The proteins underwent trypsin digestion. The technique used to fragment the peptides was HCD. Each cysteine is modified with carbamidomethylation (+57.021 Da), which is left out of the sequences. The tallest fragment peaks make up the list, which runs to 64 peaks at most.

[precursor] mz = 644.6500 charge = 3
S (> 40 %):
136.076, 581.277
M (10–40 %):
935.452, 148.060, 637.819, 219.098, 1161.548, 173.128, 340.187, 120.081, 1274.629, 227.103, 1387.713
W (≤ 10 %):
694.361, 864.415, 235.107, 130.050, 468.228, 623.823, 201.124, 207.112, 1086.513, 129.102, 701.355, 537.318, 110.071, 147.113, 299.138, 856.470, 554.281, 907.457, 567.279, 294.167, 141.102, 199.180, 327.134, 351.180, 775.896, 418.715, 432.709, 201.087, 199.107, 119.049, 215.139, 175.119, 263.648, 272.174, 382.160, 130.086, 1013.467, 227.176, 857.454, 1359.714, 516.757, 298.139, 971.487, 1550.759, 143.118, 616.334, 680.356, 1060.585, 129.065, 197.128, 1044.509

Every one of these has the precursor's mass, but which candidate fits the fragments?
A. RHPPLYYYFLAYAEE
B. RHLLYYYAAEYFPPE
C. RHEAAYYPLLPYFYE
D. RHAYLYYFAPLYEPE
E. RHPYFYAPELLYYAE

Option E. Count of matched b and y ions: 2 for A, 2 for B, 2 for C, 2 for D and 19 for E.

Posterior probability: 0.99
Fragment assignments: y1 = 148.060, y2 = 219.098, y3 = 382.160, b2 = 294.167, b4 = 554.281, b5 = 701.355, b5++ = 351.180, b6 = 864.415, b6++ = 432.709, b7 = 935.452, b7++ = 468.228, b8++ = 516.757, b9 = 1161.548, b9++ = 581.277, b10 = 1274.629, b10++ = 637.819, b11 = 1387.713, b11++ = 694.361, b12++ = 775.896, y1-H2O = 130.050, y2-H2O = 201.087, a7 = 907.457, a11 = 1359.714, internal PE-CO = 199.107, internal LL-CO = 199.180, internal YA-CO = 207.112, internal PE = 227.103, internal LL = 227.176, internal YA = 235.107, internal APE = 298.139, internal YY-CO = 299.138, internal YY = 327.134, internal PEL = 340.187, internal PELLY = 616.334, H immonium = 110.071, F immonium = 120.081, Y immonium = 136.076